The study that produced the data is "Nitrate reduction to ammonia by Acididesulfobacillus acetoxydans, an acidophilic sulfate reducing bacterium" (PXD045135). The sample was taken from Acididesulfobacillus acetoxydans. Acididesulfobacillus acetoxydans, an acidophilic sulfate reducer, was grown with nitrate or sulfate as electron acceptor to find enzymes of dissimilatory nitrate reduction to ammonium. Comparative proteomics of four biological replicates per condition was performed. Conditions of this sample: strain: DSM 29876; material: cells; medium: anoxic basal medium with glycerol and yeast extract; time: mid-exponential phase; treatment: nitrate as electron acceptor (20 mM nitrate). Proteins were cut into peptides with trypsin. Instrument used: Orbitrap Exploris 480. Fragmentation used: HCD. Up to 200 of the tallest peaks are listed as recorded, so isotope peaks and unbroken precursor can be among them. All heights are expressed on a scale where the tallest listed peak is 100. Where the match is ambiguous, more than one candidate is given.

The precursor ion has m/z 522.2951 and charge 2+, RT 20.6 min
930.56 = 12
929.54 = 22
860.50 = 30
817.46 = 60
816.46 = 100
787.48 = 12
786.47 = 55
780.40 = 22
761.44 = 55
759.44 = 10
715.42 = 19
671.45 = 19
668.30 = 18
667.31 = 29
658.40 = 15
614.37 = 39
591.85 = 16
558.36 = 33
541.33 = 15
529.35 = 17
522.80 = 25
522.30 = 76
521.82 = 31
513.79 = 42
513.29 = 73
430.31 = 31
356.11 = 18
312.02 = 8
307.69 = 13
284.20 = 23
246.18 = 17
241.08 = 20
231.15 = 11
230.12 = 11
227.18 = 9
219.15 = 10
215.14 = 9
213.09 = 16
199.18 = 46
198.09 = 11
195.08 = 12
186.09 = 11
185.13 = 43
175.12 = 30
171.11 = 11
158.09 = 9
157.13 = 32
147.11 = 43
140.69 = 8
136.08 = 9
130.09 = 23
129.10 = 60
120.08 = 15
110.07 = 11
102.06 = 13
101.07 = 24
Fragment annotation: 147.11 -> y1 +K, 246.18 -> y2 +V, 430.31 -> y4 +AL, 558.36 -> y5 +Q, 671.45 -> y6 +L, 786.47 -> y7 +D, 129.10 -> y1-H2O, 130.09 -> y1-NH3, 541.33 -> y5-NH3, 241.08 -> b2-NH3, 356.11 -> b3-NH3, 667.31 -> b6-H2O, 668.30 -> b6-NH3, 780.40 -> b7-H2O, 101.07 -> a1, 230.12 -> a2, 513.29 -> precursor-H2O^2, 284.20 -> internal-ALV, 102.06 -> immonium E, 513.79 -> precursor-H2O^2 iso1
Peptide: QEDLQALVK, high
Modified residues: none; Elemental formula: C45H78N12O16; Calculated mass: 1042.5659 Da; Share of listed intensity explained: 41%; Bonds covered: 6 of 8; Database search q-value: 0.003; Source protein: Glycine--tRNA ligase beta subunit (glyS, A0A8S0VYY1); Location: 64-72; Taxon: Acididesulfobacillus acetoxydans; Neutral mass: 1042.576 Da